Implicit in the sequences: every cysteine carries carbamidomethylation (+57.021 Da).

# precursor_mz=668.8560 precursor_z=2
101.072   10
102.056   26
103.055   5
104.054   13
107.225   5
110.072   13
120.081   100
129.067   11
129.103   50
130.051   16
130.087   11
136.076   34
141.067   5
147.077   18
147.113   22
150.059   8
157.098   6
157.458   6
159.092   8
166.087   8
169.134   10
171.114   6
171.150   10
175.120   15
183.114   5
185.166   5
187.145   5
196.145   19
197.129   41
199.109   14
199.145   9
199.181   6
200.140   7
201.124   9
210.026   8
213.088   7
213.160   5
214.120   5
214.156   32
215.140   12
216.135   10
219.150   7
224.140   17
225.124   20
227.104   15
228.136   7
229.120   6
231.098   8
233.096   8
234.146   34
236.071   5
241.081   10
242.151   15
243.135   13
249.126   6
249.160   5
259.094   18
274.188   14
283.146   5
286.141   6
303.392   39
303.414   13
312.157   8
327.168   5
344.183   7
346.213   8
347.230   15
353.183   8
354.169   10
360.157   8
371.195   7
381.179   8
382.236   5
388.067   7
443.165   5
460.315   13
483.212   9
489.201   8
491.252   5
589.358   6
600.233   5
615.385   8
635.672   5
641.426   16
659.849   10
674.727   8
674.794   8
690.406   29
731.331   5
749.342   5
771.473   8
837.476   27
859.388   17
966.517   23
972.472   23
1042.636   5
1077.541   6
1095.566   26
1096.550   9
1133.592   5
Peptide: QLEEFTELLSK (prob. 99%)
PTMs: none
Chemical formula: C60H97N13O21
Monoisotopic mass: 1335.6922 Da
Precursor mass error: +3.9 ppm
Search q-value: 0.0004
Species: Drosophila melanogaster
Measured neutral mass: 1335.697 Da
Stretches of unproven order: Q1-L2
What each peak is:
- 101.072: a1
- 102.056: E immonium
- 120.081: F immonium
- 129.103: y1-18
- 130.087: y1-17
- 147.113: y1
- 214.156: a2
- 216.135: y2-18
- 224.140: b2-18
- 225.124: b2-17
- 234.146: y2
- 242.151: b2
- 344.183: int. TEL
- 347.230: y3
- 353.183: b3-18
- 354.169: b3-17
- 371.195: b3
- 460.315: y4
- 483.212: b4-17
- 491.252: int. FTEL
- 589.358: y5
- 659.849: precursor-18^2+
- 690.406: y6
- 731.331: b6-17
- 837.476: y7
- 859.388: b7-18
- 966.517: y8
- 972.472: b8-18
- 1095.566: y9

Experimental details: The sample comes from Drosophila melanogaster. The peptides come from proteins digested with trypsin. Fragmentation: HCD.